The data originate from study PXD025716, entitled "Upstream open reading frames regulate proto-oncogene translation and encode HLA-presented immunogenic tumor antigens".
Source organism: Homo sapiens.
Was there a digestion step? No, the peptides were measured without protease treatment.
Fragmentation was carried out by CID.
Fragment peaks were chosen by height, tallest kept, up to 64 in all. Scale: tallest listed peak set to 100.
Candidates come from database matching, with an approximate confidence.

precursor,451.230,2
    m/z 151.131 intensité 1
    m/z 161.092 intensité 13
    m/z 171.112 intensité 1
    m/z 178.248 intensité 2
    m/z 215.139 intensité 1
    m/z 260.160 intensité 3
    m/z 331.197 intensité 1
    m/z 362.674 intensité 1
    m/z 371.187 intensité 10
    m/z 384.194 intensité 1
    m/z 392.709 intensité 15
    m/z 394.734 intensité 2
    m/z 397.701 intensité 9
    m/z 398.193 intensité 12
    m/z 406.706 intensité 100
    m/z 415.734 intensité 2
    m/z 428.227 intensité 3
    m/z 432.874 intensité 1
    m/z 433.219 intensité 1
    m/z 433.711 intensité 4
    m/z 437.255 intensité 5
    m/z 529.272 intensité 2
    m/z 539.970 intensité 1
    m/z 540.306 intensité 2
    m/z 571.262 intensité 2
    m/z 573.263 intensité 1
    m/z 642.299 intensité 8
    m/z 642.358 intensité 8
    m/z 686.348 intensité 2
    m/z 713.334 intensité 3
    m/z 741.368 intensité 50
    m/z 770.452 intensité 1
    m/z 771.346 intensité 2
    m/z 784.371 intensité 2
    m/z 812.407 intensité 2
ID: THNFAAVAA 0.99
Formula: C40H60N12O12; Calculated mass: 900.4454 Da; Bonds covered: 4 of 8; Taxon: Homo sapiens; Order not fixed by the main ion series: T1-A5
Fragment ions: {"y(2)": 161.092, "internal AV": 171.112, "y(3)": 260.160, "y(4)": 331.197, "b(7)-NH3 2+": 362.674, "b(7) 2+": 371.187, "b(8)-H2O 2+": 397.701, "b(8)-NH3 2+": 398.193, "b(8) 2+": 406.706, "b(5)": 571.262, "b(6)": 642.299, "b(7)": 741.368, "b(8)": 812.407}